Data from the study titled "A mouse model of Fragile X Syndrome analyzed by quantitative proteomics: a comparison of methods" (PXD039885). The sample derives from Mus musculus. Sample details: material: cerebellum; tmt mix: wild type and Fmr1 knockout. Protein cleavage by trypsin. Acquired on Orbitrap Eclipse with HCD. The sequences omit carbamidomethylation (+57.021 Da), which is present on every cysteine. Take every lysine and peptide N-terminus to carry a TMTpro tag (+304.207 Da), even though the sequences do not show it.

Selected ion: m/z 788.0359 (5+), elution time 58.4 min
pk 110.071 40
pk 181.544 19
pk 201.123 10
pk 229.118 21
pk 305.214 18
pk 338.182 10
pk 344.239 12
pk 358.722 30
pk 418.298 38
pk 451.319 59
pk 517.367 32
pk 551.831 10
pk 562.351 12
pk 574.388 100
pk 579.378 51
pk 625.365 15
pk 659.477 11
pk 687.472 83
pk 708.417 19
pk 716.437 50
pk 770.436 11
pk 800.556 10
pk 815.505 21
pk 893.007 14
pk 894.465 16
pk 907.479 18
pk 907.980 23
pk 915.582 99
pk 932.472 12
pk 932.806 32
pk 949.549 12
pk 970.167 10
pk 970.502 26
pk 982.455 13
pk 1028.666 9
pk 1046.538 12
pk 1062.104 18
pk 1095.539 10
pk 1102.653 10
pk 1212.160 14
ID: LVGILDILDEENRLPQPSDQHFTSVVHQK
Probability: 0.99
Next best: none in contention
Chemical formula: C163[13C]14H285N43[15N]4O53
Monoisotopic mass: 3935.1402 Da
Matched intensity: 87%
Backbone bonds with an ion: 17 of 28
Protein match: Unconventional myosin-VI (Myo6, Q64331)
Precursor neutral mass: 3935.143 Da
Stretches of unproven order: D9-R13, P15-Q16, P17-H21, T23-V25
Fragment ions:
| m/z | ion |
|---|---|
| 110.071 | Imm-H |
| 201.123 | int(LD-CO) |
| 229.118 | int(LD) |
| 305.214 | tag ion |
| 358.722 | y3++ |
| 418.298 | b1 |
| 451.319 | y1 |
| 517.367 | b2 |
| 551.831 | y7++ |
| 562.351 | y2-NH3 |
| 574.388 | b3 |
| 579.378 | y2 |
| 625.365 | y8++ |
| 659.477 | a4 |
| 687.472 | b4 |
| 716.437 | y3 |
| 800.556 | b5 |
| 815.505 | y4 |
| 893.007 | b13++ |
| 907.479 | y13++ |
| 907.980 | y13++ isotope |
| 915.582 | b6 |
| 932.472 | y21+++ |
| 932.806 | y21+++ isotope |
| 949.549 | b14++ |
| 970.167 | y22+++ |
| 970.502 | y22+++ isotope |
| 1028.666 | b7 |
| 1062.104 | b16++ |
| 1102.653 | y7 |